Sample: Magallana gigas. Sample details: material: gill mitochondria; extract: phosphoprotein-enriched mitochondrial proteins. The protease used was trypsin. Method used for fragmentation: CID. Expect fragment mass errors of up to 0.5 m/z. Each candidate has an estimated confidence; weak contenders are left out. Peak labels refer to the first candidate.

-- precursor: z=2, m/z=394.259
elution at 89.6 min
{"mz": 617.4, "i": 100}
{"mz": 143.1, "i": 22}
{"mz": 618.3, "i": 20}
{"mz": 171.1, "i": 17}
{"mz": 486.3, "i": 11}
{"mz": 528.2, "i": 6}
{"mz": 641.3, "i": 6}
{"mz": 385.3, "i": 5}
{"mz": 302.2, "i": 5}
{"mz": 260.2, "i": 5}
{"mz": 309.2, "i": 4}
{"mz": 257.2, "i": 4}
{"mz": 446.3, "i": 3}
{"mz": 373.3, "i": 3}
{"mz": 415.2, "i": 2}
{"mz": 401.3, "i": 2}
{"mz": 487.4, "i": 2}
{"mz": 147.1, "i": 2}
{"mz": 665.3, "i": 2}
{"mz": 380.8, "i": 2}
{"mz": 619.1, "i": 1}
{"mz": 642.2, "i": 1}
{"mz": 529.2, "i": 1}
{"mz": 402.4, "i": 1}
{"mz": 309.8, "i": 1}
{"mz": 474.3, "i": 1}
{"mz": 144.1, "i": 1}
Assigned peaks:
147.1 → y1
260.2 → y2
373.3 → y3
486.3 → y4
617.4 → y5
309.2 → y5^2
171.1 → b2
302.2 → b3
415.2 → b4
528.2 → b5
641.3 → b6
143.1 → a2
385.3 → precursor-18^2
487.4 → y4 M+1
529.2 → b5 M+1
618.3 → y5 M+1
642.2 → b6 M+1
First choice: GIMILLK
How sure: 0.99
Chemical formula: C37H70N8O8S
Monoisotopic mass: 786.5037 Da
Cleavages seen: 5 of 6
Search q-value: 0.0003